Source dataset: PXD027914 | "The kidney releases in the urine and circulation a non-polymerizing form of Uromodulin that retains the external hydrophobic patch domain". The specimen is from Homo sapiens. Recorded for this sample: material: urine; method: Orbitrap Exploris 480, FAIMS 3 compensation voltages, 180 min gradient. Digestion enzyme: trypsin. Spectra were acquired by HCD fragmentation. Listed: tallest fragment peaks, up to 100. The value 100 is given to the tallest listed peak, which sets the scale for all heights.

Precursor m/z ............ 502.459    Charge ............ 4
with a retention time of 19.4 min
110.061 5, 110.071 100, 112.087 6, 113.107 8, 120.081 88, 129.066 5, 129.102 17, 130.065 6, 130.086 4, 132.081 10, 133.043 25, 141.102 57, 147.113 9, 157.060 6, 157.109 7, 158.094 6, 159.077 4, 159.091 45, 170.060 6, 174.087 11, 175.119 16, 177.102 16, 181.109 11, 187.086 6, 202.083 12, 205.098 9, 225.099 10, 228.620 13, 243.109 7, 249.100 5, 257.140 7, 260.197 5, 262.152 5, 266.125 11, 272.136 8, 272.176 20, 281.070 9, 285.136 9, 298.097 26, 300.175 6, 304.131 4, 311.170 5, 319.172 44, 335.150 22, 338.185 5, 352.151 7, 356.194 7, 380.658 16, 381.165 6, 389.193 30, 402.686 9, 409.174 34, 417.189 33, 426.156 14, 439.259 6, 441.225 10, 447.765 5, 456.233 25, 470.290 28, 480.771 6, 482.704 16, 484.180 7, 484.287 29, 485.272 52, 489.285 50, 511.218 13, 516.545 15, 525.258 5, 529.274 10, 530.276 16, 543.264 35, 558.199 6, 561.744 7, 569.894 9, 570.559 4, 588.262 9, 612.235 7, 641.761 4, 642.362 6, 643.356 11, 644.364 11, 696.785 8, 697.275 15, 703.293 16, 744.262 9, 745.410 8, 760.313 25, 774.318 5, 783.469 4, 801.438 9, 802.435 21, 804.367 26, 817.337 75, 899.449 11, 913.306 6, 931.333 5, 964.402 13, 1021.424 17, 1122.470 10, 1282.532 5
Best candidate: IWC[Carbamidomethyl]HQC[Carbamidomethyl]TGFGGC[Carbamidomethyl]SHGSR, very strong
Calculated mass: 2005.8094 Da | Explained intensity: 55% | Bonds covered: 14 of 16
Peak annotations:
ion	m/z
immonium H	110.071
immonium R-NH3	112.087
immonium F	120.081
immonium C(cam)	133.043
y1-H2O	157.109
y1-NH3	158.094
int TG	159.077
immonium W	159.091
y1	175.119
int GF-CO	177.102
int GF	205.098
int SH	225.099
y4 2+	228.620
y2	262.152
int HQ	266.125
y5 2+	272.136
a2	272.176
int C[Carbamidomethyl]H	298.097
b2	300.175
y3	319.172
y6 2+	352.151
y7 2+	380.658
y8 2+	409.174
int C[Carbamidomethyl]HQ	426.156
y4	456.233
y9 2+	482.704
int WC[Carbamidomethyl]H	484.180
y10 2+	511.218
y14 3+	516.545
y5-H2O	525.258
y5	543.264
y11 2+	561.744
y15 3+	569.894
int WC[Carbamidomethyl]HQ	612.235
y12 2+	641.761
y13-H2O 2+	696.785
y13-NH3 2+	697.275
y6	703.293
y7	760.313
y14 2+	774.318
y8	817.337
y9	964.402
y10	1021.424
y11	1122.470